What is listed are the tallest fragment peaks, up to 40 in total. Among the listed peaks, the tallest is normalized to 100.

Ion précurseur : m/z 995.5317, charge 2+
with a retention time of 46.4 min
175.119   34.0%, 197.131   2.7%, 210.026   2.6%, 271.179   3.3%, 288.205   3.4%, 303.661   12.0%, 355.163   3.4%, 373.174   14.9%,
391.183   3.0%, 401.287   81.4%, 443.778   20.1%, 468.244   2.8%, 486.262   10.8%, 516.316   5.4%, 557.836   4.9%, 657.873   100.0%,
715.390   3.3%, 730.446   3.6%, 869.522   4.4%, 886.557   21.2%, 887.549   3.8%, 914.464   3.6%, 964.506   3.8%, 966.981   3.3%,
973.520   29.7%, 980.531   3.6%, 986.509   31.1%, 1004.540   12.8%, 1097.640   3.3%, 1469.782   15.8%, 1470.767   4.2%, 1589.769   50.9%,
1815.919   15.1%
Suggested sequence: STTTIGDAEIDRTLDILR (very strong)
Modifications: none; Share of listed intensity explained: 79%; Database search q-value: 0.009; Protein: Trigger factor (tig, A0A107GEL7); Position in protein: 128-145; Order taken from the database: S1-T4, I5-G6, A8-E9, I10-D11, T13-L14
Fragment annotation: {"y1": 175.119, "y2": 288.205, "y3": 401.287, "y4": 516.316, "y6": 730.446, "y7": 886.557, "y9++": 557.836, "y11++": 657.873, "y12++": 715.390, "b4": 391.183, "b15": 1589.769, "b17": 1815.919, "y2-NH3": 271.179, "y7-NH3": 869.522, "y9-NH3": 1097.640, "y13-NH3": 1469.782, "b4-H2O": 373.174, "b5-H2O": 486.262, "p-H2O++": 986.509}

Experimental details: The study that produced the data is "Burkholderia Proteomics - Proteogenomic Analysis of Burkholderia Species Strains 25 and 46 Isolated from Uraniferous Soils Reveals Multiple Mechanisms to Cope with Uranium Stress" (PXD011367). The biological source of the sample is Burkholderia sp. H5.7(2011). Experimental condition: strain: SRS-46; genome: SAMN08567954; material: cells; treatment: untreated (no uranium); dose: 0 µM uranium; time: 1 day; medium: 4 M medium with 0.04% yeast extract. Protease: trypsin. Note that the instrument was Q Exactive.